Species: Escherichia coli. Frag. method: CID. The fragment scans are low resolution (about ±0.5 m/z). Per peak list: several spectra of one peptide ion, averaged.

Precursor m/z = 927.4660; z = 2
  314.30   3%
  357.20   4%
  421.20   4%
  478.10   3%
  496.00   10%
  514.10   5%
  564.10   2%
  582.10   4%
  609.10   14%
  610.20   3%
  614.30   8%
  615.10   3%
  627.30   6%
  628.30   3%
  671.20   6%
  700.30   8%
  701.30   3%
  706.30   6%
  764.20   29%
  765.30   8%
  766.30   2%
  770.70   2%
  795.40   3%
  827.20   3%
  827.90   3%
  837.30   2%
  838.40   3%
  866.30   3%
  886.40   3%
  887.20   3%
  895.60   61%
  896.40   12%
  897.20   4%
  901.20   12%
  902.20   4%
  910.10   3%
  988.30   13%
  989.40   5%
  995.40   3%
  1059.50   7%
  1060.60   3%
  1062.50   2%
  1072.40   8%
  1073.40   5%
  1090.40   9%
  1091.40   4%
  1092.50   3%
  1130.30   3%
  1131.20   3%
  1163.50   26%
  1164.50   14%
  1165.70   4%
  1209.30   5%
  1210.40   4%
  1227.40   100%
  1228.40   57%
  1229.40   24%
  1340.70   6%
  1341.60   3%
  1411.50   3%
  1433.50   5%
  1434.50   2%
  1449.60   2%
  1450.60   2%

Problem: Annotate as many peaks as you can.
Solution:
421.20,y3
764.20,y6
901.20,y7
988.30,y8
1059.50,y9
1130.30,y10
1227.40,y11
614.30,y11^2
1340.70,y12
1411.50,y13
770.70,y14^2
514.10,b5
627.30,b6
795.40,b8
866.30,b9
1090.40,b11
1433.50,b14
496.00,b5-H2O
609.10,b6-H2O
1072.40,b11-H2O
838.40,a9
1062.50,a11
610.20,b6-H2O M+1
628.30,b6 M+1
765.30,y6 M+1
902.20,y7 M+1
989.40,y8 M+1
1060.60,y9 M+1
1073.40,b11-H2O M+1
1091.40,b11 M+1
1131.20,y10 M+1
1228.40,y11 M+1
1341.60,y12 M+1
1434.50,b14 M+1

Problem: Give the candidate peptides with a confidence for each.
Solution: TVLEALPAASHPMDVM[+15.9949]R (85%); TVLEALPAASHPM[+15.9949]DVMR (15%)
Same sequence; the site is what is uncertain.

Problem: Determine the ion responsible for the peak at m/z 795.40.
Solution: The annotation at m/z 795.40 is b8, which stands for the first 8 residues (TVLEALPA), charge 1+.

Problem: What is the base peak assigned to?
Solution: m/z 1227.40 represents y11, namely the last 11 residues (PAASHPMDVMR), charge 1+.

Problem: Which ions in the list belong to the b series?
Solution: b5, b6, b8, b9, b11 and b14.

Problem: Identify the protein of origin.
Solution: 2-methylcitrate synthase (prpC, P31660), residues 95 to 111.